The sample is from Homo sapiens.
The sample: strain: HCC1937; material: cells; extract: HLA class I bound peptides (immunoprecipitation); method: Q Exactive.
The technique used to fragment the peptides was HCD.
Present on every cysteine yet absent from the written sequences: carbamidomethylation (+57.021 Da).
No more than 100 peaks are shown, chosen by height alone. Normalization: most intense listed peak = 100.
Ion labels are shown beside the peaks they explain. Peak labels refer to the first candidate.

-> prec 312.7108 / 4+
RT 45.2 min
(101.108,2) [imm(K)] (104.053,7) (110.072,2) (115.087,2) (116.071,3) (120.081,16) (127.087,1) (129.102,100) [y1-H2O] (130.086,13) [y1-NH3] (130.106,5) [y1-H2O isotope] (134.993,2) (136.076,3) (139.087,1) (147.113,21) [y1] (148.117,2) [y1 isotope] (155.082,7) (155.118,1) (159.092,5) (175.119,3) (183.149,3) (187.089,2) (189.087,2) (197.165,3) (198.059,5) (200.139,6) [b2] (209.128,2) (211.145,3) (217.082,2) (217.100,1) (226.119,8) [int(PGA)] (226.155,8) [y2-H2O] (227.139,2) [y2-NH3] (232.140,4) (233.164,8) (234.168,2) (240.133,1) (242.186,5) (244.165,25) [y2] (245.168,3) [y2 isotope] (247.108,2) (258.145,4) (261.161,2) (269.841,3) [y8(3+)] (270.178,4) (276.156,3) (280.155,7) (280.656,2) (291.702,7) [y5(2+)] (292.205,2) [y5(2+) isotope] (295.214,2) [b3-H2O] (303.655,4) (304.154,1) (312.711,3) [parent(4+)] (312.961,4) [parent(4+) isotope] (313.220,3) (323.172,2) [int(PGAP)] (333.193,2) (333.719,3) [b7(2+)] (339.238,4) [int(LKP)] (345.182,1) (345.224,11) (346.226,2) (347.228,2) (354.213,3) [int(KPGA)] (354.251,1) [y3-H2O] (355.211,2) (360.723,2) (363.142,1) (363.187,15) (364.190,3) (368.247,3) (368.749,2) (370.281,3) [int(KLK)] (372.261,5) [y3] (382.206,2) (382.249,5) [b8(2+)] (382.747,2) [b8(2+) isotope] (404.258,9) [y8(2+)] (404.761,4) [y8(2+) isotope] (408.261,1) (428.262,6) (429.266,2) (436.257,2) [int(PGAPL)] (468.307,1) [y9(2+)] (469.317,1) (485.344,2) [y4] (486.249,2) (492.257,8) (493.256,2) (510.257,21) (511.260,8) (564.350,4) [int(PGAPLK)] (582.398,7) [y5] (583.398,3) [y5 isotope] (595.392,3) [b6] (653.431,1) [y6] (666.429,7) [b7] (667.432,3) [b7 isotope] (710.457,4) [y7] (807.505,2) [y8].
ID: AKLKPGAPLKPK [high]
Calculated mass: 1246.8125 Da | Precursor mass error: +1.3 ppm | Bond coverage: 10 of 11 | Species: Homo sapiens | Measured neutral mass: 1246.814 Da